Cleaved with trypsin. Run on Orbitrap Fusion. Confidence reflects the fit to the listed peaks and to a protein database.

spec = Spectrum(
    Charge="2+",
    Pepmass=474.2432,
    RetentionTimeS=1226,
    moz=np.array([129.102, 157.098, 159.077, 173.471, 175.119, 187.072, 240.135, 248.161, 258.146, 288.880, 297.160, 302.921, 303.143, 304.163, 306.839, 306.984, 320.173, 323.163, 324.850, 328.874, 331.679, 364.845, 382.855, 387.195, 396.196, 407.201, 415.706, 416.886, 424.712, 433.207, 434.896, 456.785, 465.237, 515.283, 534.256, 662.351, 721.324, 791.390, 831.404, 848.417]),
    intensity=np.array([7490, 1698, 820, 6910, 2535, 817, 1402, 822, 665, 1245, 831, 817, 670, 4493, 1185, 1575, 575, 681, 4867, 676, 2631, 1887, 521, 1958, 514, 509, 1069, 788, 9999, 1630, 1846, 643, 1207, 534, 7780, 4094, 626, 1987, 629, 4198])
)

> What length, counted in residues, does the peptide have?
Peptide length = 8 residues.

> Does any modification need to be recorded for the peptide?
No, none to report.

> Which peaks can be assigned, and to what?
129.10 -> a2, 157.10 -> b2, 159.08 -> int GE-CO, 175.12 -> y1, 187.07 -> int GE, 258.15 -> b5^2+, 304.16 -> y2, 323.16 -> y5-NH3^2+, 331.68 -> y5^2+, 387.20 -> y6-H2O^2+, 396.20 -> y6^2+, 415.71 -> y7-H2O^2+, 424.71 -> y7^2+, 433.21 -> y3, 465.24 -> precursor-H2O^2+, 515.28 -> b5, 534.26 -> y4, 662.35 -> y5, 791.39 -> y6, 848.42 -> y7

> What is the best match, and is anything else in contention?
VGEKTEER (confidence 99%)

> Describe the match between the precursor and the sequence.
The expected m/z is 474.2433, making the error -0.1 ppm.

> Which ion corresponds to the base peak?
The signal at m/z 424.712 is annotated y7^2+: the last 7 residues (GEKTEER), charge 2+.

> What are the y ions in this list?
y1, y2, y3, y4, y5, y6 and y7.